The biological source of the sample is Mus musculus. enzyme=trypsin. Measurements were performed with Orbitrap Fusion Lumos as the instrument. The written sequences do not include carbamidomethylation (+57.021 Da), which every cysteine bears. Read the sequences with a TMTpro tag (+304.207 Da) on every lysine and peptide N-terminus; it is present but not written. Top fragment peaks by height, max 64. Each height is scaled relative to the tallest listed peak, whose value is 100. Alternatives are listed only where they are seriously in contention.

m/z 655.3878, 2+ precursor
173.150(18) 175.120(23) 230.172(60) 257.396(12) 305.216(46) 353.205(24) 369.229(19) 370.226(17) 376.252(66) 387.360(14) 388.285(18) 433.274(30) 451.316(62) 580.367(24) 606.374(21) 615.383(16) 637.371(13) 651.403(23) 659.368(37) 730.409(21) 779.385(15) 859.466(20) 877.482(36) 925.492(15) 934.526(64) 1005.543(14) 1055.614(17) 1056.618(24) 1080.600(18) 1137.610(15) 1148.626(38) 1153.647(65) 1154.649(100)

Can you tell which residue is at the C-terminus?
The residue is lysine (K).

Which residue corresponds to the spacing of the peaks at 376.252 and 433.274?
Subtraction gives 57.022, which matches the residue mass of glycine (G) (57.021).

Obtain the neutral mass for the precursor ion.
The neutral mass is 1308.761 Da, from (m/z − 1.00728) × 2.

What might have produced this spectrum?
AGPEAEK (prob. 98%)

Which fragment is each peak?
376.252	b1
934.526	y6
451.316	y1
305.216	tag ion
659.368	b4
877.482	y5
433.274	b2
580.367	y2
651.403	y3
730.409	b5

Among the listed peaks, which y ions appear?
y1, y2, y3, y5 and y6.

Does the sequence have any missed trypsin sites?
The peptide contains none.

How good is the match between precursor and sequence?
Taking 655.3840 as the calculated m/z, the error equals +5.8 ppm.

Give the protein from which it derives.
Striated muscle-specific serine/threonine-protein kinase (Speg, Q62407), residues 667 to 673.